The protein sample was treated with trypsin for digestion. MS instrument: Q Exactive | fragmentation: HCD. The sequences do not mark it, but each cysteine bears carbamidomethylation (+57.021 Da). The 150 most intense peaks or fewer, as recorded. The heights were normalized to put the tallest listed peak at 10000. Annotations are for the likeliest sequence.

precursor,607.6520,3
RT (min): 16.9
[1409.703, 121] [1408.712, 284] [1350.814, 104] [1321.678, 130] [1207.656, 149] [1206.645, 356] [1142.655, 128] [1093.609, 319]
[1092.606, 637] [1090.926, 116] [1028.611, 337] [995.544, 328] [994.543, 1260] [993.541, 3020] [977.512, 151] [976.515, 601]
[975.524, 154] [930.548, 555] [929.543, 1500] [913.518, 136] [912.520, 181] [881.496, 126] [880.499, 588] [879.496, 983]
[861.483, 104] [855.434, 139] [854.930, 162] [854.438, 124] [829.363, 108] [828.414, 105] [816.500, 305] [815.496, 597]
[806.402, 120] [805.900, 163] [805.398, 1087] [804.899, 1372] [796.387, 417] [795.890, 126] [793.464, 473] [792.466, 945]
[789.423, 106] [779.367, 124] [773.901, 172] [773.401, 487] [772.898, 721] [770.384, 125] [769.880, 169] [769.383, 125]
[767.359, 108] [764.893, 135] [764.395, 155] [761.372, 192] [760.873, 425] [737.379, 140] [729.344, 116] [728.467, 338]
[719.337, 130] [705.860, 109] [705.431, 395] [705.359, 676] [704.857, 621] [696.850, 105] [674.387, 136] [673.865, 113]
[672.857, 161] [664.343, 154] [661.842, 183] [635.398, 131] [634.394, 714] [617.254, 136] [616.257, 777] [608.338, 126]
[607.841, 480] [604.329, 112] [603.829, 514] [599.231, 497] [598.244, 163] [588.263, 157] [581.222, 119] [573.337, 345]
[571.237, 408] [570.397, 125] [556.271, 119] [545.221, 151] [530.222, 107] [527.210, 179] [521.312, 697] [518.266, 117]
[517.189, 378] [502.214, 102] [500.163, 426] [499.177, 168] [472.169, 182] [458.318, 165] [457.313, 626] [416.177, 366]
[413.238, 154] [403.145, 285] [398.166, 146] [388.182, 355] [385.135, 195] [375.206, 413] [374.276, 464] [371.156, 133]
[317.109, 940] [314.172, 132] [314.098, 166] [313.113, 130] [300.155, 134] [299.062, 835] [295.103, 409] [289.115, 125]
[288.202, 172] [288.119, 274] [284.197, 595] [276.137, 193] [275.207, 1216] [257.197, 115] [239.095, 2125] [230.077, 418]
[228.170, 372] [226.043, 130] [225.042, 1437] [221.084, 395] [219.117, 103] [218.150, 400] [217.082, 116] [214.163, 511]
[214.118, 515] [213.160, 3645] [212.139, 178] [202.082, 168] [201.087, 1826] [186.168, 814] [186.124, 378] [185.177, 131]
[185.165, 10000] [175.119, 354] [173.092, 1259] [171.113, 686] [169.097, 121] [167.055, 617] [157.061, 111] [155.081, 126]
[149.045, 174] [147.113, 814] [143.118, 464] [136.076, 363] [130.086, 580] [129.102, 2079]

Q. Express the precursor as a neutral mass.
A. Neutral mass = 3 × (m/z − 1.00728) = 1819.934 Da.

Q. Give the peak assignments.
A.
y1	147.113
y2	275.207
y3	374.276
y4	521.312
y5	634.394
y6	705.431
y7	792.466
y8	879.496
y9	993.541
y10	1092.606
y11	1206.645
y11 2+	603.829
y12	1321.678
y13	1408.712
y13 2+	704.857
y14 2+	769.383
y15 2+	804.899
y16 2+	854.438
b2	213.160
b3	284.197
b4	413.238
b7	729.344
b8	828.414
y1-H2O	129.102
y1-NH3	130.086
y2-H2O	257.197
y4-CH4SO	457.313
y5-CH4SO	570.397
y7-CH4SO	728.467
y8-CH4SO	815.496
y8-H2O	861.483
y9-CH4SO	929.543
y9-H2O	975.524
y9-NH3	976.515
y10-CH4SO	1028.611
y11-CH4SO	1142.655
y13-CH4SO 2+	672.857
y14-CH4SO 2+	737.379
y14-NH3 2+	760.873
y15-CH4SO 2+	772.898
y15-H2O 2+	795.890
y15-NH3 2+	796.387
a2	185.165
internal-VA-CO	143.118
internal-VA	171.113
internal-AE-CO	173.092
internal-NV-CO	186.124
internal-AE	201.087
internal-NS	202.082
internal-NV	214.118
internal-ES	217.082
internal-VK	228.170
internal-DN	230.077
internal-AES	288.119
internal-NSS	289.115
internal-VAE	300.155
internal-SDN	317.109
internal-M[+15.9949]VK	375.206
internal-VNSS	388.182
internal-AESD	403.145
internal-SDNV	416.177
a2 isotope	186.168
b2 isotope	214.163
y4-CH4SO isotope	458.318
y11 2+ isotope	604.329
y5 isotope	635.398
y13 2+ isotope	705.359
y13 2+ 2nd isotope	705.860
y14-NH3 2+ isotope	761.372
y14 2+ isotope	769.880
y14 2+ 2nd isotope	770.384
y15-CH4SO 2+ isotope	773.401
y15-CH4SO 2+ 2nd isotope	773.901
y7 isotope	793.464
y15 2+ isotope	805.398
y15 2+ 2nd isotope	805.900
y15 2+ 3rd isotope	806.402
y8-CH4SO isotope	816.500
y8 isotope	880.499
y8 2nd isotope	881.496
y9-CH4SO isotope	930.548
y9-NH3 isotope	977.512
y9 isotope	994.543
y9 2nd isotope	995.544
y10 isotope	1093.609
y11 isotope	1207.656

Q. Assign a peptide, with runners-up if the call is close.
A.
* IVAESDNVNSSAIM[+15.9949]VKK (prob. 99%)

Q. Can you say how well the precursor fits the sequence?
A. The computed m/z is 607.6523; the error is therefore -0.4 ppm.

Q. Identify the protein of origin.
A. ABC transporter, substrate-binding protein, family 3 (RIL182_00217, C7GCP2), residues 231 to 247.

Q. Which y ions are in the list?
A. y1, y2, y3, y4, y5, y6, y7, y8, y9, y10, y11, y12, y13, y14, y15 and y16.